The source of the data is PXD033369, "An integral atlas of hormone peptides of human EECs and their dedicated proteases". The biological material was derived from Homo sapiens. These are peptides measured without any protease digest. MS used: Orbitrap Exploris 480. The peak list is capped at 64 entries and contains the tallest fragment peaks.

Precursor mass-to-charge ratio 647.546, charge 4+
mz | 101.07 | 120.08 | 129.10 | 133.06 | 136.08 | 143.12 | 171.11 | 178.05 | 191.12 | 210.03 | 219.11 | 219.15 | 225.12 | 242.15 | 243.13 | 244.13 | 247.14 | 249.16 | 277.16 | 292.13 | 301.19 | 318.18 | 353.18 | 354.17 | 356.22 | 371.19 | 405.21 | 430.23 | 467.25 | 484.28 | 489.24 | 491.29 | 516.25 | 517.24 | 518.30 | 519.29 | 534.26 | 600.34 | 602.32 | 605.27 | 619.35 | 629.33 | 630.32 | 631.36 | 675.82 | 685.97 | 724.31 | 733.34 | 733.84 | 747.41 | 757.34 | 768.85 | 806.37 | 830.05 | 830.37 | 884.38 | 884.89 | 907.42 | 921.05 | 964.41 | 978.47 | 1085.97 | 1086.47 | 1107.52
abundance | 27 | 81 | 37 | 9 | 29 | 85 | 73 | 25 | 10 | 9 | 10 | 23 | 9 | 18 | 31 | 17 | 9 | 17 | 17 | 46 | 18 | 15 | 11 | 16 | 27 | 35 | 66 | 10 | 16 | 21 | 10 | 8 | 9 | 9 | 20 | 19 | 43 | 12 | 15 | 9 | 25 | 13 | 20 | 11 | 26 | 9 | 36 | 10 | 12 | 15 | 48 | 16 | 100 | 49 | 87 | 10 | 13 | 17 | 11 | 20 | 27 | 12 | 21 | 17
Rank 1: VAFVDKC[+57.0215]C[+57.0215]AADDKEAC[+57.0215]FAVEGPK
P(correct): 0.99
Mods: carbamidomethylation on C7, carbamidomethylation on C8 and carbamidomethylation on C16
Chemical formula: C110H171N29O37S3
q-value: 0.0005
Protein: Albumin (ALB, P02769)
Organism: Bos taurus
Peak labels: 120.08 is imm. F; 129.10 is y1-H2O; 143.12 is a2; 171.11 is b2; 191.12 is internal AF-CO; 219.11 is internal AF; 219.15 is internal FV-CO; 244.13 is internal DK; 247.14 is internal FV; 301.19 is y3; 318.18 is b3; 430.23 is y4; 517.24 is b9-H2O²⁺; 600.34 is y6; 675.82 is y12²⁺; 685.97 is y18³⁺; 724.31 is y19³⁺; 733.34 is y13²⁺; 733.84 is y13²⁺+i; 747.41 is y7; 757.34 is y20³⁺; 768.85 is y14²⁺; 806.37 is y21³⁺; 830.05 is y22³⁺; 884.38 is y16²⁺; 884.89 is y16²⁺+i; 907.42 is y8; 964.41 is y17²⁺; 978.47 is y9; 1085.97 is y19²⁺; 1086.47 is y19²⁺+i; 1107.52 is y10